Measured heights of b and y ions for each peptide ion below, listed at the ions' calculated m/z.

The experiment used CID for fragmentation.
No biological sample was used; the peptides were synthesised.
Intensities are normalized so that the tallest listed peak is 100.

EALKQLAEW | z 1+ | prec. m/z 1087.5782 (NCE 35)
314.17 = 1 b(3)+
334.14 = 1 y(2)+
405.18 = 1 y(3)+
442.27 = 10 b(4)+
518.26 = 1 y(4)+
570.32 = 51 b(5)+
646.32 = 11 y(5)+
683.41 = 48 b(6)+
754.45 = 40 b(7)+
774.41 = 20 y(6)+
883.49 = 100 b(8)+
887.50 = 15 y(7)+
958.54 = 4 y(8)+

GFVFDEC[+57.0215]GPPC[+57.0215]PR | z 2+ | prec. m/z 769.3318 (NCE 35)
272.17 = 18 y(2)+
304.17 = 11 b(3)+
342.17 = 1 y(6)++
432.20 = 9 y(3)+
451.23 = 4 b(4)+
529.26 = 15 y(4)+
544.22 = 2 y(9)++
566.26 = 5 b(5)+
617.75 = 34 y(10)++
626.31 = 100 y(5)+
667.29 = 32 y(11)++
683.33 = 63 y(6)+
695.30 = 18 b(6)+
740.82 = 4 y(12)++
843.36 = 40 y(7)+
855.33 = 26 b(7)+
912.36 = 51 b(8)+
972.40 = 30 y(8)+
1009.41 = 6 b(9)+
1087.43 = 41 y(9)+
1106.46 = 8 b(10)+
1234.50 = 40 y(10)+
1266.49 = 31 b(11)+
1333.57 = 5 y(11)+

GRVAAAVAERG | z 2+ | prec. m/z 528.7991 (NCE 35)
214.13 = 22 b(2)+
228.14 = 1 b(5)++
232.14 = 36 y(2)+
263.66 = 1 b(6)++
266.15 = 1 y(5)++
313.19 = 10 b(7)++
313.20 = 10 b(3)+
337.19 = 1 y(7)++
348.71 = 3 b(8)++
361.18 = 7 y(3)+
384.24 = 7 b(4)+
413.23 = 2 b(9)++
422.24 = 1 y(9)++
432.22 = 26 y(4)+
455.27 = 11 b(5)+
491.28 = 62 b(10)++
500.29 = 61 y(10)++
531.29 = 2 y(5)+
602.33 = 52 y(6)+
625.38 = 66 b(7)+
673.36 = 56 y(7)+
696.42 = 53 b(8)+
744.40 = 75 y(8)+
825.46 = 79 b(9)+
843.47 = 100 y(9)+
981.56 = 1 b(10)+
999.57 = 1 y(10)+

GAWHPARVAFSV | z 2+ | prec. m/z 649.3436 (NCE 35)
205.12 = 4 y(2)+
315.15 = 3 b(3)+
352.19 = 4 y(3)+
375.22 = 3 y(7)++
423.22 = 7 y(4)+
423.75 = 7 y(8)++
438.24 = 3 b(8)++
452.20 = 31 b(4)+
473.75 = 15 b(9)++
492.27 = 27 y(9)++
522.29 = 3 y(5)+
547.29 = 36 b(10)++
549.26 = 2 b(5)+
585.31 = 69 y(10)++
590.80 = 37 b(11)++
620.29 = 11 b(6)+
620.83 = 11 y(11)++
678.39 = 2 y(6)+
749.43 = 2 y(7)+
776.40 = 4 b(7)+
846.48 = 100 y(8)+
875.46 = 4 b(8)+
946.50 = 9 b(9)+
983.54 = 5 y(9)+
1093.57 = 5 b(10)+
1169.62 = 1 y(10)+
1180.60 = 1 b(11)+

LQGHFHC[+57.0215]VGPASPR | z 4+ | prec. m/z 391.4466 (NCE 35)
136.59 = 1 y(2)++
175.12 = 2 y(1)+
180.11 = 2 y(3)++
218.62 = 1 b(4)++
242.15 = 4 b(2)+
264.15 = 22 y(5)++
272.17 = 14 y(2)+
292.15 = 1 b(5)++
292.66 = 5 y(6)++
294.13 = 1 b(7)+++
299.17 = 1 b(3)+
327.16 = 7 b(8)+++
327.50 = 7 y(9)+++
342.20 = 1 y(7)++
346.16 = 63 b(9)+++
359.20 = 23 y(3)+
360.68 = 7 b(6)++
376.52 = 2 y(10)+++
378.52 = 17 b(10)+++
402.19 = 9 b(11)+++
422.20 = 2 y(11)+++
422.21 = 2 y(8)++
430.24 = 13 y(4)+
431.20 = 16 b(12)+++
440.70 = 4 b(7)++
441.21 = 6 y(12)+++
463.56 = 1 b(13)+++
483.90 = 1 y(13)+++
490.23 = 10 b(8)++
490.74 = 10 y(9)++
518.74 = 100 b(9)++
527.29 = 11 y(5)+
564.27 = 1 y(10)++
567.27 = 4 b(10)++
583.30 = 1 b(5)+
584.32 = 2 y(6)+
602.79 = 18 b(11)++
646.30 = 2 b(12)++
683.38 = 1 y(7)+
720.36 = 1 b(6)+
725.34 = 1 y(13)++
880.39 = 1 b(7)+
979.46 = 1 b(8)+
980.47 = 1 y(9)+
1036.48 = 1 b(9)+

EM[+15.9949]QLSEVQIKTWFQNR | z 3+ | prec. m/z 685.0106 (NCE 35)
209.11 = 1 y(3)++
277.09 = 1 b(2)+
282.65 = 1 y(4)++
289.16 = 1 y(2)+
375.69 = 1 y(5)++
405.14 = 1 b(3)+
417.22 = 2 y(3)+
426.21 = 1 y(6)++
490.26 = 10 y(7)++
518.23 = 1 b(4)+
546.80 = 4 y(8)++
564.29 = 10 y(4)+
601.81 = 3 b(10)++
605.26 = 1 b(5)+
610.83 = 11 y(9)++
652.33 = 3 b(11)++
660.36 = 17 y(10)++
724.89 = 23 y(11)++
734.30 = 1 b(6)+
745.37 = 1 b(12)++
750.37 = 3 y(5)+
768.40 = 100 y(12)++
824.94 = 26 y(13)++
833.37 = 1 b(7)+
851.42 = 5 y(6)+
888.97 = 23 y(14)++
961.43 = 1 b(8)+
962.49 = 1 y(15)++
979.51 = 1 y(7)+
1074.51 = 1 b(9)+
1092.59 = 1 y(8)+
1202.61 = 1 b(10)+
1220.65 = 1 y(9)+
1303.66 = 1 b(11)+
1319.72 = 1 y(10)+

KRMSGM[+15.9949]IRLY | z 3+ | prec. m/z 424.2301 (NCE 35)
182.08 = 42 y(1)+
226.14 = 3 y(3)++
252.14 = 1 b(4)++
280.65 = 2 b(5)++
282.68 = 10 y(4)++
285.20 = 4 b(2)+
295.17 = 15 y(2)+
354.17 = 11 b(6)++
356.20 = 24 y(5)++
384.71 = 7 y(6)++
410.71 = 7 b(7)++
416.24 = 5 b(3)+
428.22 = 1 y(7)++
451.27 = 55 y(3)+
488.76 = 17 b(8)++
493.74 = 14 y(8)++
503.28 = 6 b(4)+
545.30 = 55 b(9)++
560.30 = 7 b(5)+
564.35 = 100 y(4)+
571.79 = 67 y(9)++
707.33 = 2 b(6)+
711.39 = 7 y(5)+
768.41 = 3 y(6)+
855.44 = 1 y(7)+
986.48 = 6 y(8)+